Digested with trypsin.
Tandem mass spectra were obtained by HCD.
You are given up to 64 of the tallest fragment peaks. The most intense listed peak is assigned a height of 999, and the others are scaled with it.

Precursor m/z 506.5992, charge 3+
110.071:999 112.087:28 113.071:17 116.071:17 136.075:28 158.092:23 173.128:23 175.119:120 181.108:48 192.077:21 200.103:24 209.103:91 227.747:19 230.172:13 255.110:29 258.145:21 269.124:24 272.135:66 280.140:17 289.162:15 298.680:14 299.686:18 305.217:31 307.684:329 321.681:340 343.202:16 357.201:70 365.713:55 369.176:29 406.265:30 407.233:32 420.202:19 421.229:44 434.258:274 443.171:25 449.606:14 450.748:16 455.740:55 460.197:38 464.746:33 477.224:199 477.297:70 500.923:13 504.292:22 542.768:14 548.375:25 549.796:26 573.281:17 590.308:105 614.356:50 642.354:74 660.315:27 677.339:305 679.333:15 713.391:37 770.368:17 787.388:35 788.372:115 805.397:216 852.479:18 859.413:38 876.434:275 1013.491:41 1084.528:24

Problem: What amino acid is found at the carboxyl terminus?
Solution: That is arginine (R).

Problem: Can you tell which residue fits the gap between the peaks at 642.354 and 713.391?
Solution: The gap is 71.037, which matches alanine (A), residue mass 71.037.

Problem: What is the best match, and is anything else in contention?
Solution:
  (tmtpro)-EAHAQSIGMNR (0.99)

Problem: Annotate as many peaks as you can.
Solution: 175.119 is y1; 289.162 is y2; 420.202 is y3; 477.224 is y4; 590.308 is y5; 677.339 is y6; 805.397 is y7; 876.434 is y8; 1013.491 is y9; 1084.528 is y10; 542.768 is y10++; 434.258 is b1; 642.354 is b3; 321.681 is b3++; 713.391 is b4; 357.201 is b4++; 421.229 is b5++; 464.746 is b6++; 549.796 is b8++; 158.092 is y1-NH3; 272.135 is y2-NH3; 460.197 is y4-NH3; 573.281 is y5-NH3; 660.315 is y6-NH3; 787.388 is y7-H2O; 788.372 is y7-NH3; 859.413 is y8-NH3; 455.740 is b6-H2O++; 406.265 is a1; 477.297 is a2; 614.356 is a3; 500.923 is precursor-NH3+++; 181.108 is int(AH-CO); 200.103 is int(AQ); 209.103 is int(AH); 258.145 is int(SIG); 280.140 is int(AHA); 110.071 is imm(H); 112.087 is imm(R-NH3); 305.217 is whole tag

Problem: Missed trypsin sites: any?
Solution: No site was missed.

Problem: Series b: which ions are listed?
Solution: b1, b3, b4, b5, b6 and b8.